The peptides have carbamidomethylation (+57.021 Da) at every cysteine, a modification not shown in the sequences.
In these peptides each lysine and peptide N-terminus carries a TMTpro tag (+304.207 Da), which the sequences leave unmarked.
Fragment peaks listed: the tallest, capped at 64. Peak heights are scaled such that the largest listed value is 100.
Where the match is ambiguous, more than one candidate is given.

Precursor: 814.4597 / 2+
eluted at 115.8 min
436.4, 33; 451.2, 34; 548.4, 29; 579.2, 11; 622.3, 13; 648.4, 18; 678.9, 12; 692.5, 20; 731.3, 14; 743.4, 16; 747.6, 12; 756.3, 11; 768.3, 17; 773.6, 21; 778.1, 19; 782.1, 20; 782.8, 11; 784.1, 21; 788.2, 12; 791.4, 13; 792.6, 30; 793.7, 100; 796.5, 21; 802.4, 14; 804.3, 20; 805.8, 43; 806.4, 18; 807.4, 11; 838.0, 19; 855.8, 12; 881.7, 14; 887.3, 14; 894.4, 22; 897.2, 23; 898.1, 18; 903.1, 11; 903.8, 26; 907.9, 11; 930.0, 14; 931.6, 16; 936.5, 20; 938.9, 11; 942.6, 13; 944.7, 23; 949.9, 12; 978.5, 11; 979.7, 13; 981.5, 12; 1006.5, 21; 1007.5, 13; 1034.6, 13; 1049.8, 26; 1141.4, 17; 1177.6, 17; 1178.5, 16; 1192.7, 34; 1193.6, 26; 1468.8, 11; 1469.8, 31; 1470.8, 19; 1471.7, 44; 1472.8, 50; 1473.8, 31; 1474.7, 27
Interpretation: MWGEQLQK
Probability correct: 95%
Modifications: only the fixed ones
Molecular formula: C61[13C]14H120N14[15N]4O19S
Monoisotopic mass: 1626.9049 Da
Error: -0.0 ppm
Taxon: Homo sapiens
Measured neutral mass: 1626.905 Da
Fragment assignments:
ion	m/z
b1	436.4
y1	451.2
y2	579.2
b2	622.3
y3	692.5
p-H2O^2	805.8
y5-H2O	931.6
b5	936.5
y6	1006.5
y6+i	1007.5
b7	1177.6
y7	1192.7
y7+i	1193.6

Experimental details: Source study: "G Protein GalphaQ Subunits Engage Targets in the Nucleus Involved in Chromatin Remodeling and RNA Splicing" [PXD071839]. This one is from Homo sapiens. Biotin labeling (500 µM, 1 h), streptavidin pulldown, on-bead trypsin digestion, TMT10plex labeling, high-pH reversed-phase fractionation into 8 fractions; nano-LC C18 on Orbitrap Fusion with multinotch SPS-MS3; Proteome Discoverer 2.4. Sample details: strain: HEK293A; material: cells; extract: streptavidin pulldown of biotinylated proteins; multiplexed conditions: Galphaq(Q209L)-TurboID, Galphaq(wild type)-TurboID, TurboID-CaaX control. Proteins were proteolysed with trypsin. Fragmentation by CID; spectra measured on Orbitrap Fusion. Fragments were measured at unit resolution, so match them within 0.5 m/z.